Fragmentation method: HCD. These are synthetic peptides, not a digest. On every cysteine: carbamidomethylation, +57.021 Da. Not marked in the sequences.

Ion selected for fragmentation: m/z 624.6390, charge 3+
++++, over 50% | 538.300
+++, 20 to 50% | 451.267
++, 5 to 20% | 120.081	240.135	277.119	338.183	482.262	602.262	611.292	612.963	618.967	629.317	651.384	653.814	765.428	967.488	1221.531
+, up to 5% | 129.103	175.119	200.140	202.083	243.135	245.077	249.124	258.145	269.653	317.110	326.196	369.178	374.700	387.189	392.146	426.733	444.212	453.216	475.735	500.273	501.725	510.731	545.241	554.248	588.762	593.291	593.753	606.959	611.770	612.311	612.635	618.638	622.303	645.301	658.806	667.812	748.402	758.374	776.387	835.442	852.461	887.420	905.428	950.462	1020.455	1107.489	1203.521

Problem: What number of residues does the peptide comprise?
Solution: 15 residues long.

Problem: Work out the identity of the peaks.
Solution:
| m/z | ion |
|---|---|
| 175.12 | y1 |
| 338.18 | y2 |
| 451.27 | y3 |
| 538.30 | y4 |
| 269.65 | y4(2+) |
| 651.38 | y5 |
| 326.20 | y5(2+) |
| 765.43 | y6 |
| 852.46 | y7 |
| 426.73 | y7(2+) |
| 967.49 | y8 |
| 622.30 | y10(2+) |
| 258.15 | b2 |
| 387.19 | b3 |
| 500.27 | b4 |
| 629.32 | b5 |
| 776.39 | b6 |
| 905.43 | b7 |
| 453.22 | b7(2+) |
| 1020.46 | b8 |
| 510.73 | b8(2+) |
| 1107.49 | b9 |
| 554.25 | b9(2+) |
| 1221.53 | b10 |
| 667.81 | b11(2+) |
| 748.40 | y6-NH3 |
| 374.70 | y6-NH3(2+) |
| 950.46 | y8-NH3 |
| 475.74 | y8-NH3(2+) |
| 240.14 | b2-H2O |
| 369.18 | b3-H2O |
| 482.26 | b4-H2O |
| 758.37 | b6-H2O |
| 887.42 | b7-H2O |
| 444.21 | b7-H2O(2+) |
| 501.73 | b8-H2O(2+) |
| 545.24 | b9-H2O(2+) |
| 1203.52 | b10-H2O |
| 602.26 | b10-H2O(2+) |
| 658.81 | b11-H2O(2+) |
| 618.64 | prec-H2O(3+) |
| 618.97 | prec-NH3(3+) |
| 202.08 | SN internal |
| 243.14 | EL internal |
| 245.08 | ED internal |
| 249.12 | EF-CO internal |
| 277.12 | EF internal |
| 317.11 | DSN internal |
| 392.15 | FED internal |
| 120.08 | immonium F |

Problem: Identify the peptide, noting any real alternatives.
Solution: EKELEFEDSNISLYR
ID confidence: 99%

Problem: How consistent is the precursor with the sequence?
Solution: m/z (calc) = 624.6389; error = +0.2 ppm.

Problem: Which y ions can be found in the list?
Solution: y1, y2, y3, y4, y5, y6, y7, y8 and y10.

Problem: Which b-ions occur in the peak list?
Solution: b2, b3, b4, b5, b6, b7, b8, b9, b10 and b11.